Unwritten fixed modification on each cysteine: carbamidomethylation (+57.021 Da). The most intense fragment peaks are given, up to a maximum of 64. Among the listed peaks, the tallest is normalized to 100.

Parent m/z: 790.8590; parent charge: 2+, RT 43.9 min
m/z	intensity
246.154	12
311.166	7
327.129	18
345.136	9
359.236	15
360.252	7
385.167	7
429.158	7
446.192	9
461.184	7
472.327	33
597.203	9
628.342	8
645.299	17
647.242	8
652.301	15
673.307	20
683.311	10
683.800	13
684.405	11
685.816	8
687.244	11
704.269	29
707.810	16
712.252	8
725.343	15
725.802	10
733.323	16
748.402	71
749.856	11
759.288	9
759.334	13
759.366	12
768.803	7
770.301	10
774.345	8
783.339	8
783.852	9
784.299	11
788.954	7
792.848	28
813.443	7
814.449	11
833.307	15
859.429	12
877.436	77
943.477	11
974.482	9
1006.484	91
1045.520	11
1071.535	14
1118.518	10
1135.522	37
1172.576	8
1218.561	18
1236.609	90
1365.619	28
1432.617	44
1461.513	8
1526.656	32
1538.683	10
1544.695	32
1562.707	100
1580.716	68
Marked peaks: {"246.154": "y2", "359.236": "y3", "472.327": "y4", "748.402": "y6", "877.436": "y7", "1006.484": "y8", "1135.522": "y9", "1365.619": "y11", "683.311": "y11²⁺", "345.136": "b3", "446.192": "b4", "704.269": "b6", "833.307": "b7", "813.443": "y7-CH4SO", "859.429": "y7-H2O", "1118.518": "y9-NH3", "1172.576": "y10-CH4SO", "1218.561": "y10-H2O", "327.129": "b3-H2O", "429.158": "b4-NH3", "687.244": "b6-NH3", "461.184": "internal-TETE"}
Peptide matches: {"NTETEEEEM[Oxidation]LLAR": "toss-up, 50%", "NTETEEEEM[Oxidation]ILAR": "toss-up, 50%"}

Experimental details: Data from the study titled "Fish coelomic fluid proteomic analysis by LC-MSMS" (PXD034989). The peptides come from proteins digested with trypsin. Mass spectrometer used: timsTOF Pro.